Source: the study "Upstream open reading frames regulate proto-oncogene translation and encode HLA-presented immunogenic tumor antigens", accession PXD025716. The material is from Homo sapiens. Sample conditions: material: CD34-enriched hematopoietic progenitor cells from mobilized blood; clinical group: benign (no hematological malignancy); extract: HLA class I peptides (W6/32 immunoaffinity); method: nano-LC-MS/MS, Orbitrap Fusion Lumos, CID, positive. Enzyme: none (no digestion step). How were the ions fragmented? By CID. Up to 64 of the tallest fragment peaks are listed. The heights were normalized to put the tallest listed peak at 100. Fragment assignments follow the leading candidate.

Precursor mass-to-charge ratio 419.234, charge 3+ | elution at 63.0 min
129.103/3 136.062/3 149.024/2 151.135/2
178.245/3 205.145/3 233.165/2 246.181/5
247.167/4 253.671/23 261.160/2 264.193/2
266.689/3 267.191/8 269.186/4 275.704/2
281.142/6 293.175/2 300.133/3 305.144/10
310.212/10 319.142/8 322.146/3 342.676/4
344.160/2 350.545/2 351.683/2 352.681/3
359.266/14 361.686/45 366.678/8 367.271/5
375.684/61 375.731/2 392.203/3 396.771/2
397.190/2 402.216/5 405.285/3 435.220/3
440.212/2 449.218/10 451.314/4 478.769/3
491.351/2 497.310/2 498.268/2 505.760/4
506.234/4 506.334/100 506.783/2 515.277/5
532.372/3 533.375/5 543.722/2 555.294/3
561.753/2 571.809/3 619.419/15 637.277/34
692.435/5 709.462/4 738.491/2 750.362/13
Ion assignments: y2 246.181, y3 359.266, y4 506.334, y4++ 253.671, y5 619.419, y5++ 310.212, y6++ 375.731, y8++ 506.783, b4 506.234, b5 637.277, b5++ 319.142, b6 750.362, b6++ 375.684, b7++ 449.218, b8++ 505.760, b9++ 555.294, y1-H2O 129.103, y8-NH3++ 498.268, b6-H2O++ 366.678, b7-H2O++ 440.212, int(IF-CO) 233.165, int(IF) 261.160, int(MIF) 392.203
Interpretation: SRFDMIFIVK
Probability: 99%
Other candidates: none close
Monoisotopic mass: 1254.6795 Da; Cleavages seen: 7 of 9; Protein: DNA replication licensing factor MCM5 (MCM5, P33992); Protein's organism: Homo sapiens; Observed mass: 1254.680 Da; Residues whose order the peaks leave open: S1-R2, F3-D4